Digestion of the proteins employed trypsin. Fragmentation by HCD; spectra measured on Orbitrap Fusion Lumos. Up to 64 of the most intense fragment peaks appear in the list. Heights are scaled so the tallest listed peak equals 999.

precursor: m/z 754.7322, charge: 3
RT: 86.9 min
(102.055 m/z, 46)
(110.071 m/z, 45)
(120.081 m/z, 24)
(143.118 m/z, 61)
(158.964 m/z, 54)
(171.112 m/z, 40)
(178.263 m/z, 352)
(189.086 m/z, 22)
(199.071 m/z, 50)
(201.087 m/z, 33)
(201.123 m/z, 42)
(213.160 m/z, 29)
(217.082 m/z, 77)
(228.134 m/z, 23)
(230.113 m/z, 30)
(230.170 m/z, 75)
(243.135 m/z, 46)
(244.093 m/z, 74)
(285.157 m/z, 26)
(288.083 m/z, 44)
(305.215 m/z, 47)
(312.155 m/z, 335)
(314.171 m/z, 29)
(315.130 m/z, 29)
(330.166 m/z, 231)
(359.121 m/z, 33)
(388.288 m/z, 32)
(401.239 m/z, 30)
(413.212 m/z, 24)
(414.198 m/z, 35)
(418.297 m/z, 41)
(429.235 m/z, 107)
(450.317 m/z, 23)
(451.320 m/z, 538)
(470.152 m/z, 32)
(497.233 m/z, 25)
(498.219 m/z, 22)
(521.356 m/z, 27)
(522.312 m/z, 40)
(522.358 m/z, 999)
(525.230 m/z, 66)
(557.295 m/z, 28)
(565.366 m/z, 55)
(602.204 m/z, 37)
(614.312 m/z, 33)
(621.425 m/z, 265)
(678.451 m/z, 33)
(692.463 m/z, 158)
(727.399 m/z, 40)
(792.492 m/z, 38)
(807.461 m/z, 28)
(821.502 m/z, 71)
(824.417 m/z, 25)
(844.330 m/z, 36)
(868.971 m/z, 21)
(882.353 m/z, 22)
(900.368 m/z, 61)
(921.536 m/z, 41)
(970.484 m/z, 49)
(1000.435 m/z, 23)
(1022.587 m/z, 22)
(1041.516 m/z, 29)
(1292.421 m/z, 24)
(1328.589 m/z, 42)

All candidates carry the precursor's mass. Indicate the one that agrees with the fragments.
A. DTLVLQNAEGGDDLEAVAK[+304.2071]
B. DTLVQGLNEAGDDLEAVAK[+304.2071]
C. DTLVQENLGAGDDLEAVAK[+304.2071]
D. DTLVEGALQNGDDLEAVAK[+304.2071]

Choice B, DTLVQGLNEAGDDLEAVAK[+304.2071]. Series b and y, matched ions: 10 for A, 14 for B, 12 for C and 10 for D.

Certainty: very strong, 99%
Explained peaks:
- 522.358: y2
- 451.320: y1
- 312.155: b3-H2O
- 621.425: y3
- 330.166: b3
- 692.463: y4
- 429.235: b4
- 217.082: b2
- 244.093: NE internal
- 821.502: y5
- 143.118: GL-CO internal
- 199.071: b2-H2O
- 970.484: b9
- 305.215: intact tag
- 102.055: imm. E
- 243.135: LE internal
- 288.083: GDD internal
- 1328.589: b13
- 171.112: GL internal
- 727.399: b7
- 414.198: GLNE internal
- 359.121: AGDD internal
- 201.087: EA internal
- 614.312: b6
- 401.239: a4
- 1041.516: b10
- 314.171: LEA internal
- 315.130: NEA internal
- 213.160: LV internal
- 557.295: b5
- 285.157: VQG internal
- 824.417: b8-NH3
- 413.212: QGLN internal
- 228.134: VQ internal
- 189.086: a2